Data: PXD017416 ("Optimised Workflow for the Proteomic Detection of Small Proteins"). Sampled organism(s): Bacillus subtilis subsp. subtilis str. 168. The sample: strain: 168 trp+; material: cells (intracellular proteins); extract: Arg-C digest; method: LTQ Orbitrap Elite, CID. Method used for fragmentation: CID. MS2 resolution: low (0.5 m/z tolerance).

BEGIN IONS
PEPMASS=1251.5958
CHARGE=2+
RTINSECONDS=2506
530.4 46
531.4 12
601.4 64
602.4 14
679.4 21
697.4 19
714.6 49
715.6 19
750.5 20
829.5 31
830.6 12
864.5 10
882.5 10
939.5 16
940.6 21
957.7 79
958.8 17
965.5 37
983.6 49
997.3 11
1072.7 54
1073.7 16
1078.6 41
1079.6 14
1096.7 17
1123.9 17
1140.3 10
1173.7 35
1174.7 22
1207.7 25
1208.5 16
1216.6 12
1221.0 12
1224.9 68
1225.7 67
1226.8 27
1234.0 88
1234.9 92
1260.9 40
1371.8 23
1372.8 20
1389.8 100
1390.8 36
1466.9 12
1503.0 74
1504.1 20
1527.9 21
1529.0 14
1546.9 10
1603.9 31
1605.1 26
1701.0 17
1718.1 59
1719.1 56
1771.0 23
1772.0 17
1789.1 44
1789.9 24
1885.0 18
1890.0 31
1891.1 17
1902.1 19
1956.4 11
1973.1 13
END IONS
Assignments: 1389.8 y12; 957.7 y8; 1503.0 y13; 601.4 y5; 1718.1 y15; 1719.1 y15 isotope; 1072.7 y9; 983.6 b9-NH3; 714.6 y6 or b6; 530.4 y4; 1789.1 y16; 1260.9 y11; 1390.8 y12 isotope; 1173.7 y10; 829.5 y7; 1603.9 y14; 1890.0 y17; 1605.1 y14 isotope; 1789.9 y16 isotope; 1771.0 b16-H2O or y16-H2O; 1371.8 y12-H2O; 1174.7 y10 isotope; 1527.9 b14-H2O; 940.6 y8-NH3; 1504.1 y13 isotope; 1372.8 y12-H2O isotope; 697.4 b6-NH3; 1902.1 b17; 1885.0 b17-NH3; 1701.0 y15-NH3; 1123.9 y20²⁺; 1096.7 b10-NH3; 958.8 y8 isotope; 1891.1 y17 isotope; 1073.7 y9 isotope; 1529.0 b14-H2O isotope; 602.4 y5 isotope; 1973.1 b18; 830.6 y7 isotope; 531.4 y4 isotope; 882.5 b8-NH3
Sequence: QQLDQTANTLESTDQDIANQIR - 99%
Elemental formula: C101H168N32O42
Calculated monoisotopic mass: 2501.1994 Da
Matched intensity: 67%
Bonds covered: 14 of 21
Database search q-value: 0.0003
Protein match: Protein YukE (yukE, C0SP85)
Residues: 75-96
Taxon: Bacillus subtilis
Precursor neutral mass: 2501.177 Da
Order not shown by the fragments: L3-Q5, D16-I17, N19-R22